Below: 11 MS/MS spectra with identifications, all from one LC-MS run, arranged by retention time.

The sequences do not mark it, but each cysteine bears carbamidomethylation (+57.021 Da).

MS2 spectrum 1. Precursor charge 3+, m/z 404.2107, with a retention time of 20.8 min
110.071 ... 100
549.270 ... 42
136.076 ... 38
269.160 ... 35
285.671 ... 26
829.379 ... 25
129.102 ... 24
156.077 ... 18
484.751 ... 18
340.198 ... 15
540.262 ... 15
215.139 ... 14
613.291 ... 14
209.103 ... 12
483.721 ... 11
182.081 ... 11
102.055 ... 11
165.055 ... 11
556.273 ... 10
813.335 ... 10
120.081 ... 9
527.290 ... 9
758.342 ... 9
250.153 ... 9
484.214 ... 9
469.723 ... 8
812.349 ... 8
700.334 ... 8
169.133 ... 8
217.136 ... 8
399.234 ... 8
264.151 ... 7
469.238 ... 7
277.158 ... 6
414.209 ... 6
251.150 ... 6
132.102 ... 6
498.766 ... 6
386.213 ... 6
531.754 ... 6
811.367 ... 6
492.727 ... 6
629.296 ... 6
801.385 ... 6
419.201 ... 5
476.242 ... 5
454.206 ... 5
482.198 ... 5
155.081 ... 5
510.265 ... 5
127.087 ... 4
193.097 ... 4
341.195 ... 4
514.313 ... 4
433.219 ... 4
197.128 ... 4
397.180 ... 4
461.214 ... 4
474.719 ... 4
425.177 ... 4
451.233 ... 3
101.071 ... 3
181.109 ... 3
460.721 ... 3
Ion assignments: y1 +L (132.102) | y2 +H (269.160) | y3 +A (340.198) | y4 +E (469.238) | y5 +S (556.273) | y6 +G (613.291) | y9^2+ +RQA (484.751) | y10^2+ +E (549.270) | b3 +LER (399.234) | b4 +Q (527.290) | b4^2+ (264.151) | b10^2+ (540.262) | y2-18 (251.150) | y4-18 (451.233) | y9-17^2+ (476.242) | b4-17 (510.265) | b10-17^2+ (531.754) | a2 (215.139) | internal AH-28 (181.109) | internal AH (209.103) | internal ERQ (414.209) | internal SEAH (425.177) | imm(Q) (101.071) | imm(E) (102.055) | imm(H) (110.071)
Candidates, best first: {"LERQAGSEAHL": "firm"}
Modified residues: none
Molecular formula: C50H83N17O18
Calculated monoisotopic mass: 1209.6102 Da
Matched intensity: 51%

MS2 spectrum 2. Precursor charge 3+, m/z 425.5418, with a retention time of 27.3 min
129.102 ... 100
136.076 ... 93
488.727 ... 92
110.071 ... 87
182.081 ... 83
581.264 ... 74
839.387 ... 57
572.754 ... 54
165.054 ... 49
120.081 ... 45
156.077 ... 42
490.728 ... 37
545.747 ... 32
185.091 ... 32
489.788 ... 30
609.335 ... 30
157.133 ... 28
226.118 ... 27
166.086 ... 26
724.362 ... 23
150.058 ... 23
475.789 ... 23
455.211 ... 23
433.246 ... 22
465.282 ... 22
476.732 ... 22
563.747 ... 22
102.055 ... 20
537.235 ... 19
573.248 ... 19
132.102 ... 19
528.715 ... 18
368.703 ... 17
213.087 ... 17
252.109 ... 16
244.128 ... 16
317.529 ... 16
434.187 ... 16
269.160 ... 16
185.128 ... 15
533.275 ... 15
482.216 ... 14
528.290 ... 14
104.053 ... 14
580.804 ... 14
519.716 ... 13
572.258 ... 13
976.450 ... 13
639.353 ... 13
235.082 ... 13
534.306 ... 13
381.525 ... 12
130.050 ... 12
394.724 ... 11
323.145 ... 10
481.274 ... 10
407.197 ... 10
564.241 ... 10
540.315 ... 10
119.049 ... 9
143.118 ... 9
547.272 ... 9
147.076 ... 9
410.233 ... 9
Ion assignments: y1 +Y (182.081) | y5 (609.335) | y6 +D (724.362) | y7 +D (839.387) | y8 +H (976.450) | y8^2+ (488.727) | y9^2+ +N (545.747) | y10^2+ +A (581.264) | b2 +LA (185.128) | b8^2+ (455.211) | b9^2+ +A (490.728) | b10^2+ +L (547.272) | y9-17^2+ (537.235) | y10-18^2+ (572.258) | y10-17^2+ (572.754) | b9-17^2+ (482.216) | a2 (157.133) | internal NH (252.109) | internal ANH (323.145) | imm(H) (110.071) | imm(Y) (136.076)
Candidates, best first: {"LANHDDSRALY": "firm"}
Modified residues: none
Molecular formula: C54H83N17O19
Calculated monoisotopic mass: 1273.6051 Da
Matched intensity: 48%

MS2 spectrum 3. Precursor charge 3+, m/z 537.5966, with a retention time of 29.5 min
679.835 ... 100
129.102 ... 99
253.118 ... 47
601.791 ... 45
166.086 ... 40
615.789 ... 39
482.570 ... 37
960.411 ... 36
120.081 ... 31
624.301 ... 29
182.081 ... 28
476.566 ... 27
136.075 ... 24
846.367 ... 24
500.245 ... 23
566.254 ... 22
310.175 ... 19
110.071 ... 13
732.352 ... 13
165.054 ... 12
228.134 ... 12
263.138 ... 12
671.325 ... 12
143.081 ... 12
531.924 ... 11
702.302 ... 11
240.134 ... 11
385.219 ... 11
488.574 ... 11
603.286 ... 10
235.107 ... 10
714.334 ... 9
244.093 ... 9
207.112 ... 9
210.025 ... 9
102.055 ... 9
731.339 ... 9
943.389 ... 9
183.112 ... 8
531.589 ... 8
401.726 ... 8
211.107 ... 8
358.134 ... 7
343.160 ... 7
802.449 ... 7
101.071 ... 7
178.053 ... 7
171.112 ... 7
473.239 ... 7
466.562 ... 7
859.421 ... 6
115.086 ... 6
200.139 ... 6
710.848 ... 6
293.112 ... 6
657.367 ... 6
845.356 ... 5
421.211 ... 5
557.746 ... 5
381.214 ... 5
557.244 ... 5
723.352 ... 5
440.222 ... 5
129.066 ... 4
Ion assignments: y1 +F (166.086) | y2 +S (253.118) | y3 +K (381.214) | b3 +RLD (385.219) | b4 +D (500.245) | b6 +SD (702.302) | b10^2+ (566.254) | b11^2+ +V (615.789) | b12^2+ +K (679.835) | b13^2+ +S (723.352) | y2-18 (235.107) | b10-18^2+ (557.244) | b10-17^2+ (557.746) | b12-17^2+ (671.325) | precursor-18^3+ (531.589) | precursor-17^3+ (531.924) | imm(E) (102.055) | imm(F) (120.081)
Candidates, best first: {"RLDDSDREGSVKSF": "firm"}
Modified residues: none
Molecular formula: C66H107N21O26
Calculated monoisotopic mass: 1609.7696 Da
Matched intensity: 37%

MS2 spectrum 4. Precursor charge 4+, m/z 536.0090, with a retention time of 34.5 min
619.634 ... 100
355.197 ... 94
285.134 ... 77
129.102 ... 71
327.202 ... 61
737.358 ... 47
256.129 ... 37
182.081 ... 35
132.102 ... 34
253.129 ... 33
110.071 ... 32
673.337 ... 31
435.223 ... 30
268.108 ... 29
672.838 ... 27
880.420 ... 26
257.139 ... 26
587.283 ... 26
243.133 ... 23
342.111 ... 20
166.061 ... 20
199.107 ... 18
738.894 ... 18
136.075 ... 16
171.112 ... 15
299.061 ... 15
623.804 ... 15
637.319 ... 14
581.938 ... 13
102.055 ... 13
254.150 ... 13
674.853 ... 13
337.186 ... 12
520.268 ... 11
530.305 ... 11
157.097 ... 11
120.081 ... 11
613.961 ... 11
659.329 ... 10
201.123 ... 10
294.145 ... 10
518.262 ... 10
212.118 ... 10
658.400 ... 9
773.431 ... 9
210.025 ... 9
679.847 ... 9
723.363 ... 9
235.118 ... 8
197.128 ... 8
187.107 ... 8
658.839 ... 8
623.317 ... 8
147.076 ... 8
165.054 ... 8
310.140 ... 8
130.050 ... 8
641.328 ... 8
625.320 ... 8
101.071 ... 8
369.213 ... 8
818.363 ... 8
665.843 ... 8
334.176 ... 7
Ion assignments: y1 +L (132.102) | y4 +QNR (530.305) | y5 +K (658.400) | y6 +D (773.431) | y8^2+ +HE (520.268) | y10^2+ +LE (641.328) | y14^2+ (880.420) | y14^3+ (587.283) | y15^3+ +P (619.634) | b2 +FH (285.134) | a2 (257.139) | internal PPD (310.140) | imm(Q) (101.071) | imm(E) (102.055) | imm(H) (110.071) | imm(F) (120.081)
Candidates, best first: {"FHPPDEHLEHEDKQNRL": "firm"}
Modified residues: none
Molecular formula: C93H137N29O30
Calculated monoisotopic mass: 2140.0086 Da
Matched intensity: 31%

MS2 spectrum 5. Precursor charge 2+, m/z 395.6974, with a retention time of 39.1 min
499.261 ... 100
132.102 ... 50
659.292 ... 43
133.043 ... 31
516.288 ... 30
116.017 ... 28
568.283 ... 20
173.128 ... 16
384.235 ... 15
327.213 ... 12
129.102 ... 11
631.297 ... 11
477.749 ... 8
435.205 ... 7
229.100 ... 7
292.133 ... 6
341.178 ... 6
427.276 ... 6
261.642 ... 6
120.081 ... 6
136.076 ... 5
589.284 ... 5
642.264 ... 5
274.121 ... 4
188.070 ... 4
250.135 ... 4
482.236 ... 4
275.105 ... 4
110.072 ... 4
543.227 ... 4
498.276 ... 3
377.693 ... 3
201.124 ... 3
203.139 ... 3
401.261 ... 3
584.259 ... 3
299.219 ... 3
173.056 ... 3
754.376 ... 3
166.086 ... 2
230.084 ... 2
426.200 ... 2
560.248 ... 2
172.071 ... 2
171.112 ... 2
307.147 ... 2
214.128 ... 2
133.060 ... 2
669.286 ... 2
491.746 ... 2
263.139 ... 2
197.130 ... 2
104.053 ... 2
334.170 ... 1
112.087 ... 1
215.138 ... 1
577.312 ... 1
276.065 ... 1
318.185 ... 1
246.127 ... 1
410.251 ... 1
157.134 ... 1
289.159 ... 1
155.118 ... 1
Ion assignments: y1 +L (132.102) | y2 +C (292.133) | b2 +RG (214.128) | b3 +L (327.213) | b4 +G (384.235) | b5 +D (499.261) | b5^2+ (250.135) | b6 +C (659.292) | y2-18 (274.121) | b5-17 (482.236) | b6-17 (642.264) | a3 (299.219) | a6 (631.297) | internal GL (171.112) | internal GD (173.056) | internal DC (276.065) | imm(R-17) (112.087) | imm(C(cam)) (133.043)
Candidates, best first: {"RGLGDCL": "firm"}
Modified residues: only the fixed ones
Molecular formula: C31H55N11O11S
Calculated monoisotopic mass: 789.3803 Da
Matched intensity: 56%

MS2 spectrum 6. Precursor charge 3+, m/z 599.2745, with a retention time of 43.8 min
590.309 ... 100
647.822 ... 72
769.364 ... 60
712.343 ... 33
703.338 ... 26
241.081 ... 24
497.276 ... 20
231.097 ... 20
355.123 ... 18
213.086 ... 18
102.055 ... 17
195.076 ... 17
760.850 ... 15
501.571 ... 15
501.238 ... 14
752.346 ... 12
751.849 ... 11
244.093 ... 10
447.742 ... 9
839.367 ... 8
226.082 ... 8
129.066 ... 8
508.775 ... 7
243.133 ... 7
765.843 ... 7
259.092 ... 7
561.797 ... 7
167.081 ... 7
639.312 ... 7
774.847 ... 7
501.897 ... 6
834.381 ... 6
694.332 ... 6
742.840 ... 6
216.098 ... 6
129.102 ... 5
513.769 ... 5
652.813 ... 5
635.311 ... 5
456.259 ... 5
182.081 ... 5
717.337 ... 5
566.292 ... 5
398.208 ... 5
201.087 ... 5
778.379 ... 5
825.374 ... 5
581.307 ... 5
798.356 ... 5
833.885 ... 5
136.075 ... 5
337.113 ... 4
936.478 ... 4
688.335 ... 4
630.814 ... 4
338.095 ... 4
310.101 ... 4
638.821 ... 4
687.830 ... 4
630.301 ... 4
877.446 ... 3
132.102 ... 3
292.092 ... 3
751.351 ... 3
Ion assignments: y1 +Y (182.081) | y5 (639.312) | y6^2+ +R (398.208) | y7^2+ +V (447.742) | y8^2+ +V (497.276) | y9^2+ +E (561.797) | y10^2+ +G (590.309) | y11^2+ +D (647.822) | y12^2+ +E (712.343) | y13^2+ +N (769.364) | y14^2+ +E (833.885) | b2 +EE (259.092) | y6-17 (778.379) | y7-17 (877.446) | y10-18^2+ (581.307) | y11-18^2+ (638.821) | y12-18^2+ (703.338) | y13-17^2+ (760.850) | y14-17^2+ (825.374) | b2-18 (241.081) | b3-18 (355.123) | a1 (102.055) | a2 (231.097) | internal EN-28 (216.098) | internal EN-18 (226.082) | internal EN (244.093) | imm(Y) (136.075) | y14^2+ isotope (834.381)
Candidates, best first: {"EENEDGEVVRVRDSY": "firm"}
Modified residues: none
Molecular formula: C73H114N22O31
Calculated monoisotopic mass: 1794.8020 Da
Matched intensity: 68%

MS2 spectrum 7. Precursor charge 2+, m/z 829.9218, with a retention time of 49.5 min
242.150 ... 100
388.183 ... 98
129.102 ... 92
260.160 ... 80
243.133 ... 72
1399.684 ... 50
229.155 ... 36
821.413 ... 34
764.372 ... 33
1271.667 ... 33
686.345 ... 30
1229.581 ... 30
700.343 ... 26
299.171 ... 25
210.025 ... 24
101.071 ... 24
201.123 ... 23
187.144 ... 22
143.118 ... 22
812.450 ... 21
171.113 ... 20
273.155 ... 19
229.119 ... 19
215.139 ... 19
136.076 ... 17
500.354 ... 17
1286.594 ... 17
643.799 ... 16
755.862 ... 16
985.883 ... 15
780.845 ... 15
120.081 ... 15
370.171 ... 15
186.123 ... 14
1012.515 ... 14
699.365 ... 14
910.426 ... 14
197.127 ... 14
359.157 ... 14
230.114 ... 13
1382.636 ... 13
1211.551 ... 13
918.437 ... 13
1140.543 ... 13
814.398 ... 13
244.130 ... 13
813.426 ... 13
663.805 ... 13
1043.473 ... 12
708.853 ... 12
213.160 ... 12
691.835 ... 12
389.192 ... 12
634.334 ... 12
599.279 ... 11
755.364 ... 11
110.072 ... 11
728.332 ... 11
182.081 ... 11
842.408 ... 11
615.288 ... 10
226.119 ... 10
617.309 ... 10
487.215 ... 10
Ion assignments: y2 +QL (260.160) | y12 (1271.667) | b3 +SGK (273.155) | b4 +D (388.183) | b6 +PN (599.279) | b8 +SK (814.398) | b10 +DN (1043.473) | b12 +SV (1229.581) | b12^2+ (615.288) | b13 +G (1286.594) | b13^2+ (643.799) | b14 +I (1399.684) | b14^2+ (700.343) | b15^2+ +Q (764.372) | y2-18 (242.150) | y2-17 (243.133) | b4-18 (370.171) | b12-18 (1211.551) | b14-17^2+ (691.835) | b15-18^2+ (755.364) | b15-17^2+ (755.862) | precursor-17^2+ (821.413) | internal GI-28 (143.118) | internal GI (171.113) | internal GK (186.123) | internal KD (244.130) | internal GIQ (299.171) | imm(Q) (101.071)
Candidates, best first: {"SGKDPNSKDNSVGIQL": "firm"}
Modified residues: none
Molecular formula: C68H115N21O27
Calculated monoisotopic mass: 1657.8271 Da
Matched intensity: 57%

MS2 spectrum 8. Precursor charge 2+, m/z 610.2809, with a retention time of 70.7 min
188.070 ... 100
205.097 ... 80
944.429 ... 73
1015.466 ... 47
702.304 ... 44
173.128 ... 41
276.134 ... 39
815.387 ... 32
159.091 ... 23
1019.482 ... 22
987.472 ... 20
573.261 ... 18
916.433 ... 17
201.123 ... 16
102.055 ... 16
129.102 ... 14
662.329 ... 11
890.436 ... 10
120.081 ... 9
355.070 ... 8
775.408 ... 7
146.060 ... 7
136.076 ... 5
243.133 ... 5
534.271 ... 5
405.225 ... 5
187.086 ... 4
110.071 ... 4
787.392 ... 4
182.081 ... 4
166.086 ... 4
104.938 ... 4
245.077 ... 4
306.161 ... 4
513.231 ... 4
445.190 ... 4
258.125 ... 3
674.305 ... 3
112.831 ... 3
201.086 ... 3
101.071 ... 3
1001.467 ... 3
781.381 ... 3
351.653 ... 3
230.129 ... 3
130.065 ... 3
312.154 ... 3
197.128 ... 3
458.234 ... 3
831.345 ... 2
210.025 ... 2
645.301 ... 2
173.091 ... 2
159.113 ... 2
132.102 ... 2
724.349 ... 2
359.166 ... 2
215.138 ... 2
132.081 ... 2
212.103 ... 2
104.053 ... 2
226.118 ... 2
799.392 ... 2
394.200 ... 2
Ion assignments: y1 +W (205.097) | y2 +A (276.134) | b3 +SRD (359.166) | b4 +V (458.234) | b5 +D (573.261) | b6 +E (702.304) | b6^2+ (351.653) | b7 +I (815.387) | b8 +E (944.429) | b9 +A (1015.466) | y1-18 (187.086) | y2-18 (258.125) | a6 (674.305) | a7 (787.392) | a8 (916.433) | a9 (987.472) | internal EA-28 (173.091) | internal EA (201.086) | internal EI-28 (215.138) | internal EI (243.133) | internal DE (245.077) | imm(E) (102.055) | imm(W) (159.091)
Candidates, best first: {"SRDVDEIEAW": "firm"}
Modified residues: none
Molecular formula: C52H78N14O20
Calculated monoisotopic mass: 1218.5517 Da
Matched intensity: 57%

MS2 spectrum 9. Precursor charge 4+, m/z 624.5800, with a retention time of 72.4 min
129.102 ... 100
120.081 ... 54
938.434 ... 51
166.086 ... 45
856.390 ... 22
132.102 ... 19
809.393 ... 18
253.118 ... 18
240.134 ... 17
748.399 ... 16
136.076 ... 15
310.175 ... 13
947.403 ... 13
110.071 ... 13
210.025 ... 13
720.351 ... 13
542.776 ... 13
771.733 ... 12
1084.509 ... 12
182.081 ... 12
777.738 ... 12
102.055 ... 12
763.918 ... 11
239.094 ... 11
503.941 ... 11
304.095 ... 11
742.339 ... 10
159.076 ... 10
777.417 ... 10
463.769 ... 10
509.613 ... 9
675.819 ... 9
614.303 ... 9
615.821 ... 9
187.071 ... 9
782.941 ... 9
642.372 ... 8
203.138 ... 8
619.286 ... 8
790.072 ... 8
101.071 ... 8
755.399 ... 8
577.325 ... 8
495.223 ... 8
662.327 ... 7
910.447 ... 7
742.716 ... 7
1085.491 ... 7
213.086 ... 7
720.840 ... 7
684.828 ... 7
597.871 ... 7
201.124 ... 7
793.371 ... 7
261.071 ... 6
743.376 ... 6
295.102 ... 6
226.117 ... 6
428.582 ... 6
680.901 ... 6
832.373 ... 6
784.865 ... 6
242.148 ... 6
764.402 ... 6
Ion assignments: y1 +F (166.086) | y2 +S (253.118) | y6 (742.339) | y7 +N (856.390) | y9 +DL (1084.509) | b11^2+ (642.372) | b11^3+ (428.582) | b13^2+ +QD (763.918) | b13^3+ (509.613) | b19^3+ (748.399) | b20^3+ +S (777.417) | b10-17^2+ (577.325) | b13-17^2+ (755.399) | imm(Q) (101.071) | imm(E) (102.055) | imm(F) (120.081)
Candidates, best first: {"KSIRTQEKAQLQDLNDRFASF": "good"}
Modified residues: none
Molecular formula: C108H175N33O35
Calculated monoisotopic mass: 2494.2928 Da
Matched intensity: 30%

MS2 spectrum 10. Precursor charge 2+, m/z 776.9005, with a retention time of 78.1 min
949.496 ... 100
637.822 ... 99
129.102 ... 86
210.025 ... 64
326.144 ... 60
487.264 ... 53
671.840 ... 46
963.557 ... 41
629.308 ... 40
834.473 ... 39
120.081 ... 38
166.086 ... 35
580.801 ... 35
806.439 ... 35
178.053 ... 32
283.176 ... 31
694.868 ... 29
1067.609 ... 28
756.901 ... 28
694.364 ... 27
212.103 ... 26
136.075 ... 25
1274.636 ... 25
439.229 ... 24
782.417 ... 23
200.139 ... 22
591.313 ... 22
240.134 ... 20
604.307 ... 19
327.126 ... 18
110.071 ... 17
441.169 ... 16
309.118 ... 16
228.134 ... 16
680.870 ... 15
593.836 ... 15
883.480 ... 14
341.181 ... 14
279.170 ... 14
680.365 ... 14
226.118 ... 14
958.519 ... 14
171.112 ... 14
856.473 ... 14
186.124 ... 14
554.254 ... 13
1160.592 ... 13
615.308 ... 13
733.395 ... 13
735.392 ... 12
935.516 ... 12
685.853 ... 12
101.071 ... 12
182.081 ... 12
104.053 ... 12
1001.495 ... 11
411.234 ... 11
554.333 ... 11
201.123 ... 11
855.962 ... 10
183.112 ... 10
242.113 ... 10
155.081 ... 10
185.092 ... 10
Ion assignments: y1 +F (166.086) | y2 +I (279.170) | y5 +PNN (604.307) | b7 (834.473) | b8 +D (949.496) | b10 +PN (1160.592) | b10^2+ (580.801) | b11 +N (1274.636) | b11^2+ (637.822) | b12^2+ +I (694.364) | b5-18 (554.333) | b11-17^2+ (629.308) | b12-17^2+ (685.853) | internal PNN (326.144) | internal PNNI (439.229) | internal DPNN (441.169) | imm(F) (120.081) | imm(Y) (136.075) | b12^2+ isotope (694.868)
Candidates, best first: {"KSVKEYVDPNNIF": "firm"}
Modified residues: none
Molecular formula: C71H109N17O22
Calculated monoisotopic mass: 1551.7933 Da
Matched intensity: 41%

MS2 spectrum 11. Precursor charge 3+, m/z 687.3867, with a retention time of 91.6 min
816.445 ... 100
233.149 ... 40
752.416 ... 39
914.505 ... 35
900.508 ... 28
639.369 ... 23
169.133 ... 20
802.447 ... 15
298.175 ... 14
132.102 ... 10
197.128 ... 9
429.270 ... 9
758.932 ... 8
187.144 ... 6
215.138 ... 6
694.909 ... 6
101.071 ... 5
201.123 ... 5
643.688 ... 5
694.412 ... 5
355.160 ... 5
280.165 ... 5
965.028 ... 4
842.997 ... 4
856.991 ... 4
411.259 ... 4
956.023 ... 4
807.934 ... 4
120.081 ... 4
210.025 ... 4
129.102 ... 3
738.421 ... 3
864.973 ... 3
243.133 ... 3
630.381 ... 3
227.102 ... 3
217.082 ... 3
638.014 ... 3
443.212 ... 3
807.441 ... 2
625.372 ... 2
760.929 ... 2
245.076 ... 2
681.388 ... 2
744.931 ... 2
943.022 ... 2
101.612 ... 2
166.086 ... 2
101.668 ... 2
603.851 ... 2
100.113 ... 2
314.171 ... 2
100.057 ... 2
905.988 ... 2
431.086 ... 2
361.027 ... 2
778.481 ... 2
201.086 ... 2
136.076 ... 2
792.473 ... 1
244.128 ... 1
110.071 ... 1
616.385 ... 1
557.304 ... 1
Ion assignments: y1 +L (132.102) | y2 +T (233.149) | y4 +PV (429.270) | b2 +DE (245.076) | b11^2+ (603.851) | b12^2+ +A (639.369) | b14^2+ +PE (752.416) | b15^2+ +Q (816.445) | b16^2+ +P (864.973) | b17^2+ +V (914.505) | b18^2+ +T (965.028) | y2-18 (215.138) | y4-18 (411.259) | b15-18^2+ (807.441) | b15-17^2+ (807.934) | b17-17^2+ (905.988) | b18-18^2+ (956.023) | a2 (217.082) | precursor-18^3+ (681.388) | internal PV-28 (169.133) | internal PV (197.128) | internal VT (201.123) | internal EP (227.102) | internal PVT-18 (280.165) | internal PVT (298.175) | internal PEQ (355.160) | imm(Q) (101.071)
Candidates, best first: {"DEPVRIAVRGLAPEQPVTL": "good"}
Modified residues: none
Molecular formula: C91H154N26O28
Calculated monoisotopic mass: 2059.1426 Da
Matched intensity: 72%

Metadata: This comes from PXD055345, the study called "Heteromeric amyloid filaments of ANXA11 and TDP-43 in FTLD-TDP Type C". This sample is of Homo sapiens origin. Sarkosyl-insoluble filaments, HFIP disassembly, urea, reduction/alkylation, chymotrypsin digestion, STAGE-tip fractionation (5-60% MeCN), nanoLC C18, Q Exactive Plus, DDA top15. Sample conditions: material: prefrontal cortex, sarkosyl-insoluble filament extract; clinical group: FTLD-TDP type C; extract: sarkosyl-insoluble, chymotrypsin digest; fraction: 1. The sample was digested using chymotrypsin. Spectra were acquired by HCD fragmentation; the instrument was Q Exactive Plus.